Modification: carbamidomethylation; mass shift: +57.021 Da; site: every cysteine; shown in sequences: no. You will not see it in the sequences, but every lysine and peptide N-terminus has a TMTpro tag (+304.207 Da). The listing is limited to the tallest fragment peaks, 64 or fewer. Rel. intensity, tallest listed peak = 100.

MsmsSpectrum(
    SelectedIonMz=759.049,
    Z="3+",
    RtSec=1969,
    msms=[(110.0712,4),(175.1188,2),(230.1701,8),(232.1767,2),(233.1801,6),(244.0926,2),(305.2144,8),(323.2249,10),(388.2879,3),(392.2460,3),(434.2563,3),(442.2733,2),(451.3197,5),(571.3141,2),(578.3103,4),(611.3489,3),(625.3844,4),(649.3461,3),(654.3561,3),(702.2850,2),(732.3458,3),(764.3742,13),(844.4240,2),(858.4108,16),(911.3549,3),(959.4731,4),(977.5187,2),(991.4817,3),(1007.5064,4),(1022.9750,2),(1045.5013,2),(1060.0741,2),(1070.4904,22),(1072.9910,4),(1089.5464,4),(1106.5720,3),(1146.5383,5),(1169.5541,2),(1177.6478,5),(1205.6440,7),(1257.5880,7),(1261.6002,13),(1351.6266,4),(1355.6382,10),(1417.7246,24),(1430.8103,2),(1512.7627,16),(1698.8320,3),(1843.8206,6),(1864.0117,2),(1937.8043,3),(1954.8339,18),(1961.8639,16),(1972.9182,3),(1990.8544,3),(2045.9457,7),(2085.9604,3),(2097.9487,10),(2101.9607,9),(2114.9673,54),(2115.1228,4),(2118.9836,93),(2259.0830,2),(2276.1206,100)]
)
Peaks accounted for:
451.32 → y_1
611.35 → y_2
858.41 → y_4
1070.49 → y_6
1169.55 → y_7
392.25 → b_1
578.31 → b_3
649.35 → b_4
764.37 → b_5
1007.51 → b_7
1106.57 → b_8
1205.64 → b_9
1417.72 → b_11
1089.55 → b_8-NH3
1177.65 → a_9
305.21 → intact tag
What it could be:
* SGEADSRVVPDSCCK, probability 99%
PTMs: only the fixed ones
Molecular formula: C80[13C]14H157N23[15N]4O33S2
Monoisotopic mass: 2274.1230 Da
Bond coverage: 10 of 14
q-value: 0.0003
Protein match: CD151 antigen (Cd151, Q9QZA6)
Residues: 172-186
Precursor neutral mass: 2274.125 Da
Residues whose order the peaks leave open: G2-E3, S6-R7, P10-D11, S12-C13

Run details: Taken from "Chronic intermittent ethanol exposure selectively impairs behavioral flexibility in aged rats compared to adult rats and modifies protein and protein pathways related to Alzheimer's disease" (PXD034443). Sample origin: Rattus norvegicus. Recorded for this sample: material: hippocampus; time: aged (70 weeks old at start); tmt mix: ethanol gavage and water gavage rats; fraction: 17. Cleavage enzyme: trypsin. The mass spectrometer used for acquisition was Q Exactive HF.